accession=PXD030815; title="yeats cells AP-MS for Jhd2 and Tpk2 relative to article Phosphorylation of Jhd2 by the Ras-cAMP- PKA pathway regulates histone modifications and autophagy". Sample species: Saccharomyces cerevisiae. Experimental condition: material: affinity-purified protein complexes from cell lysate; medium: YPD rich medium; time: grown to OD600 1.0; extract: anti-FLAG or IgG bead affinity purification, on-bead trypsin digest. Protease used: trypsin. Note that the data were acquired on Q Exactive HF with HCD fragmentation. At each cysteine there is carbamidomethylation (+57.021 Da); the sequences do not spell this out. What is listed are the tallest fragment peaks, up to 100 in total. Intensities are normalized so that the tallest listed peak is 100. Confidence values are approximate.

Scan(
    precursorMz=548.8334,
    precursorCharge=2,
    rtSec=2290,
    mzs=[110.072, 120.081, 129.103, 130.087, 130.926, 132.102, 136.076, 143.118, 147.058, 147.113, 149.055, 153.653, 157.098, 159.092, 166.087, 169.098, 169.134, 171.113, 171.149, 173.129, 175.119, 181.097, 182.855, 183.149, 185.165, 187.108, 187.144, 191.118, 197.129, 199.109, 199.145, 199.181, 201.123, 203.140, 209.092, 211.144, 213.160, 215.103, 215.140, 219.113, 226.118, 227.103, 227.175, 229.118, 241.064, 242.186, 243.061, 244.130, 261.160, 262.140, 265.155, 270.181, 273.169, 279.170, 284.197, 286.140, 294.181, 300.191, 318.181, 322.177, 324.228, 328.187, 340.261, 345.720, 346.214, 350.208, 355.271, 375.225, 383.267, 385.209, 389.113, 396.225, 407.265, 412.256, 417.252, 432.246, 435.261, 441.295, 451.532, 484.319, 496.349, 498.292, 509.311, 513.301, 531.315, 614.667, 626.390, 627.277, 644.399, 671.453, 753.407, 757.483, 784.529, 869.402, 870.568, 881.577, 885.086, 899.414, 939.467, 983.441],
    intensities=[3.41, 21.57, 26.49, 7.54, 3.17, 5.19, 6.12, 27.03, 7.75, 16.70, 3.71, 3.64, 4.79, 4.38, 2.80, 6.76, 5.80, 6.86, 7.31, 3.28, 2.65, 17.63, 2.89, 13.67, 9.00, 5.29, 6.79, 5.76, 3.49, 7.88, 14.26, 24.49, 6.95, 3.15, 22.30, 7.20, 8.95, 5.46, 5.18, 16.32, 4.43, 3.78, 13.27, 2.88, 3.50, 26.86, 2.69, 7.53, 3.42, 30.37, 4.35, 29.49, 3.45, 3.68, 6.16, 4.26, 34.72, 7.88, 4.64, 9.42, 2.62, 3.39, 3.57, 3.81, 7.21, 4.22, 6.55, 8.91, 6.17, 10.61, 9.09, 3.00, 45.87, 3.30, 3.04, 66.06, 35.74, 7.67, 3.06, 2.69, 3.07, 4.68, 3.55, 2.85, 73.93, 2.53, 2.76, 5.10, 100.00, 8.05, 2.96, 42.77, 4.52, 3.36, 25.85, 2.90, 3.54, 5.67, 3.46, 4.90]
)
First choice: EPLLLVGLDK (very high)
Elemental formula: C51H89N11O15
Precursor error: -1.6 ppm
Explained intensity: 61%
Protein match: Small ribosomal subunit protein uS9A (RPS16A, P0CX51)
Position in protein: 50-59
Protein's organism: Saccharomyces cerevisiae
Neutral mass: 1095.652 Da
Residues the ladder does not order: none
Identified fragments: 129.103 = y1-H2O, 130.087 = y1-NH3, 143.118 = int(GL-CO), 147.113 = y1, 157.098 = int(VG), 171.113 = int(GL), 183.149 = int(PL-CO), 185.165 = int(LV-CO), 199.109 = a2, 199.181 = int(LL-CO), 201.123 = int(LD-CO), 209.092 = b2-H2O, 211.144 = int(PL), 213.160 = int(LV), 227.103 = b2, 227.175 = int(LL), 229.118 = int(LD), 244.130 = y2-H2O, 262.140 = y2, 270.181 = int(LVG), 286.140 = int(GLD), 322.177 = b3-H2O, 324.228 = int(PLL), 340.261 = int(LLL), 375.225 = y3, 383.267 = int(LLVG), 385.209 = int(VGLD), 432.246 = y4, 435.261 = b4-H2O, 484.319 = y9++, 513.301 = y5-H2O, 531.315 = y5, 626.390 = y6-H2O, 644.399 = y6, 757.483 = y7, 870.568 = y8